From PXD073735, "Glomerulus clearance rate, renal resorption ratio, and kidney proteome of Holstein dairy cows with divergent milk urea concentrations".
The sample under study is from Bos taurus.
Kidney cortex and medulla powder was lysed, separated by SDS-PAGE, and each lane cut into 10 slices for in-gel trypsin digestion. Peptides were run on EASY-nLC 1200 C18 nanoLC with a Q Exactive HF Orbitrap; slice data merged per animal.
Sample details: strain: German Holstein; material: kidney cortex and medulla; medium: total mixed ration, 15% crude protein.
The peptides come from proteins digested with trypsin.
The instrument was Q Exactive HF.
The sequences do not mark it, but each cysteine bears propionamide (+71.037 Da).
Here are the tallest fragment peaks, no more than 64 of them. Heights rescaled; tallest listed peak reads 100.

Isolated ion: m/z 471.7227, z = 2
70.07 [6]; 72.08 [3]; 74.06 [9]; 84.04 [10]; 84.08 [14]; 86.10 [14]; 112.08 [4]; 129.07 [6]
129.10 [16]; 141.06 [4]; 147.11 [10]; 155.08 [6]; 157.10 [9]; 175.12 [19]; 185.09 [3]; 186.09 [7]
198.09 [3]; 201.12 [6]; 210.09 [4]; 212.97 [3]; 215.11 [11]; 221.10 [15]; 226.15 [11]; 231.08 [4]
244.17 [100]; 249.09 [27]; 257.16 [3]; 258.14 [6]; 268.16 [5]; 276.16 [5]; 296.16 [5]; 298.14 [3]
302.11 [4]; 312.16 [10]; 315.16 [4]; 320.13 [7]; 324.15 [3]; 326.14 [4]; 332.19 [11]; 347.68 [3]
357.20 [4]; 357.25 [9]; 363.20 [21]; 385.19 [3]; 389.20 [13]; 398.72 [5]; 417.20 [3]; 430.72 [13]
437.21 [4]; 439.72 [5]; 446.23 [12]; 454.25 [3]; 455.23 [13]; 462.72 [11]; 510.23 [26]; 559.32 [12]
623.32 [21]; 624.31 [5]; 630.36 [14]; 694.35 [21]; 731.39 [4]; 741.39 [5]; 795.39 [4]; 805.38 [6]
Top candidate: M[Oxidation]TALM[Oxidation]STR
Match probability: 0.99
PTMs: oxidation on M1 and oxidation on M5
Calculated mass: 941.4310 Da
Mass error: -0.2 ppm
Matched intensity: 44%
Cleavages seen: 7 of 7
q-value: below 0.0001
Protein match: Hydroxyproline dehydrogenase (PRODH2, A6QQ74)
Precursor neutral mass: 941.431 Da
Marked peaks: 74.06 (imm T); 86.10 (imm L/I); 175.12 (y(1)); 185.09 (b(2)-64); 221.10 (a(2)); 231.08 (b(2)-18); 249.09 (b(2)); 276.16 (y(2)); 302.11 (b(3)-18); 312.16 (y(5)^2); 320.13 (b(3)); 347.68 (y(6)^2); 363.20 (y(3)); 389.20 (y(7)-18^2); 439.72 (parent-64^2); 446.23 (y(4)-64); 462.72 (parent-18^2); 510.23 (y(4)); 559.32 (y(5)-64); 623.32 (y(5)); 630.36 (y(6)-64); 694.35 (y(6)); 795.39 (y(7))